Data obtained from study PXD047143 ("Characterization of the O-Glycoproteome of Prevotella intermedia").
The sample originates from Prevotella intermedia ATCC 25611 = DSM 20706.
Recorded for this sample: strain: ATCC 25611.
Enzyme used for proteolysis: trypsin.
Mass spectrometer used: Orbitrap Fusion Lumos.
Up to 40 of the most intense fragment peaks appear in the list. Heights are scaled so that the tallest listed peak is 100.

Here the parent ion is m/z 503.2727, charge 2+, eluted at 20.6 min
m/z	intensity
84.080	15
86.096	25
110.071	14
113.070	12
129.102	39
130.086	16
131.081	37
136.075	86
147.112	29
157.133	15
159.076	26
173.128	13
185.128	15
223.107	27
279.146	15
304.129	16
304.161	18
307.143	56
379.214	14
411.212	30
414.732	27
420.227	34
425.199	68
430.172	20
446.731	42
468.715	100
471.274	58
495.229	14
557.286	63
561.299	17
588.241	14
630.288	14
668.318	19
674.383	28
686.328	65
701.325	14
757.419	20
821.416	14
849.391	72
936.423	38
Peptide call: IAM[Oxidation]LKEER (0.99)
Chemical formula: C42H76N12O14S | Monoisotopic mass: 1004.5325 Da | Mass error: -1.6 ppm | Backbone bonds with an ion: 5 of 7 | Residues whose order the peaks leave open: K5-E6, E7-R8
Assigned peaks:
- y2 +ER, 304.161
- y4 +KE, 561.299
- y5 +L, 674.383
- y6 +M[Oxidation], 821.416
- y6^2, 411.212
- y7^2 +A, 446.731
- b2 +IA, 185.128
- y6-64, 757.419
- y6-64^2, 379.214
- y7-64^2, 414.732
- a2, 157.133
- precursor-64^2, 471.274
- K-17 immonium, 84.080
- L/I immonium, 86.096
Likely co-fragmented peptide: ASYEHLC[Carbamidomethyl]K, charge 2, m/z 504.23; its peaks: y1 147.112, b2 159.076, y2 307.143, y3 420.227, y4 557.286, b5 588.241, y5 686.328, b6 701.325, y6 849.391, y7 936.423